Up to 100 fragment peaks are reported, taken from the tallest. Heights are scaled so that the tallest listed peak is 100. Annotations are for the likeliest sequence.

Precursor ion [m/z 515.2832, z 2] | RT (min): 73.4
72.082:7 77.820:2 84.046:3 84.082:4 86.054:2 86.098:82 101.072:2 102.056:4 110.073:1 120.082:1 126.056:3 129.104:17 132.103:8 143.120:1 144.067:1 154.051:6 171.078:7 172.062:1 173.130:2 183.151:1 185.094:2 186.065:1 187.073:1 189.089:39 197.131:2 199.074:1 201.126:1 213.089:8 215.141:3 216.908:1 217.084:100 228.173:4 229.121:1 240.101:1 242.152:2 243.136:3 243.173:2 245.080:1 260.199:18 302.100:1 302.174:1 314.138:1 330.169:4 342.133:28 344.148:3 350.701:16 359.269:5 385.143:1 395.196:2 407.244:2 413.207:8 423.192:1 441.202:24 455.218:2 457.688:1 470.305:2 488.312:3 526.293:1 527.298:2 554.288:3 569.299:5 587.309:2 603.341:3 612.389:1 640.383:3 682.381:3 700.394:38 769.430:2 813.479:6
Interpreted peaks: 132.10 -> y1; 260.20 -> y2; 359.27 -> y3; 488.31 -> y4; 603.34 -> y5; 302.17 -> y5(2+); 700.39 -> y6; 350.70 -> y6(2+); 813.48 -> y7; 407.24 -> y7(2+); 217.08 -> b2; 330.17 -> b3; 243.17 -> y2-NH3; 470.31 -> y4-H2O; 682.38 -> y6-H2O; 199.07 -> b2-H2O; 189.09 -> a2; 185.09 -> internal PD-CO; 201.13 -> internal EV-CO; 213.09 -> internal PD; 215.14 -> internal EI-CO; 228.17 -> internal VK; 229.12 -> internal EV; 243.14 -> internal EI; 245.08 -> internal DE; 342.13 -> internal PDE; 344.15 -> internal DEV; 441.20 -> internal PDEV; 455.22 -> internal EIPD; 569.30 -> internal PDEVK; 72.08 -> immonium V; 84.05 -> immonium E-H2O; 84.08 -> immonium K-NH3; 86.10 -> immonium L/I; 102.06 -> immonium E
Suggested sequence: SEIPDEVKL (high)
Formula: C45H76N10O17 | Monoisotopic mass: 1028.5390 Da | Matched intensity: 84% | Bonds covered: 7 of 8 | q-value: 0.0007 | Protein: STE20/SPS1-related proline-alanine-rich protein kinase (STK39, Q9UEW8) | Protein positions: 528-536 | Residues whose order the peaks leave open: S1-E2

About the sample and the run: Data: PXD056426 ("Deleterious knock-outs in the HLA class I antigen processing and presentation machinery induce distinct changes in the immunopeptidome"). The sample was taken from Homo sapiens. HLA-I complexes immunoprecipitated with cross-linked W6/32 antibody from 10^8 cells, C18 desalting, iRT spike-in; Easy-nLC 1200 with 450 mm C18 column, 120 min gradient, Q Exactive HF-X, DDA Top20 and DIA. Sample conditions: strain: HAP1; material: cultured cells; extract: HLA class I immunopeptides (W6/32 immunoprecipitation). Undigested sample; no protease applied. Fragmentation | HCD.